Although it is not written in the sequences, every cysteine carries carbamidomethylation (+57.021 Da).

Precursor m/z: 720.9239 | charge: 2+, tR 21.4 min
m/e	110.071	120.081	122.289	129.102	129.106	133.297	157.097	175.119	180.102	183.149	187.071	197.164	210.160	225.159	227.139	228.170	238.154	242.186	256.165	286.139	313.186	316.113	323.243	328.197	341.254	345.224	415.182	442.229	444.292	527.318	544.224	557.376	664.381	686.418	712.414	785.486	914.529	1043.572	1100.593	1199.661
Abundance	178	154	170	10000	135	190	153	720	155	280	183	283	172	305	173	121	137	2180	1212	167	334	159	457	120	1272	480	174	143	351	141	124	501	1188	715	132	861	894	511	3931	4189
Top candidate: LKVGEEVEIVGLR
Estimated probability: 99%
Formula: C64H113N17O20; Precursor mass error: -1.1 ppm; Share of listed intensity explained: 89%; Precursor neutral mass: 1439.833 Da
Assigned peaks: 129.102 -> int VG-CO, 1199.661 -> y11+, 1100.593 -> y10+, 242.186 -> b2+, 341.254 -> b3+, 664.381 -> y12++, 914.529 -> y8+, 785.486 -> y7+, 175.119 -> y1+, 686.418 -> y6+, 1043.572 -> y9+, 557.376 -> y5+, 345.224 -> y3+, 323.243 -> b3-H2O+, 444.292 -> y4+, 225.159 -> b2-NH3+, 187.071 -> int GE, 415.182 -> int VGEE, 286.139 -> int VGE, 316.113 -> int GEE, 157.097 -> int VG, 527.318 -> b5+, 712.414 -> parent-NH3++, 228.170 -> int KV, 328.197 -> y3-NH3+

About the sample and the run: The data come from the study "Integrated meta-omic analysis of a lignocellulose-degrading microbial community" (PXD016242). A cellulose-degrading, methane-producing microbial consortium (SEM1b) enriched from a biogas reactor was grown on spruce cellulose and sampled over its life cycle at eight time points in triplicate flasks. Metaproteomics, with metatranscriptomics and metabolomics, was used to estimate absolute protein and RNA levels and protein-to-RNA ratios per population over time. Conditions of this sample: organism: SEM1b microbial consortium (Ruminiclostridium thermocellum, Coprothermobacter proteolyticus, Methanothermobacter thermautotrophicus and others); material: cells from culture; medium: spruce cellulose medium; time: 18 h. The digesting enzyme was trypsin. The measurements used Q Exactive as the mass spectrometer and HCD for fragmentation.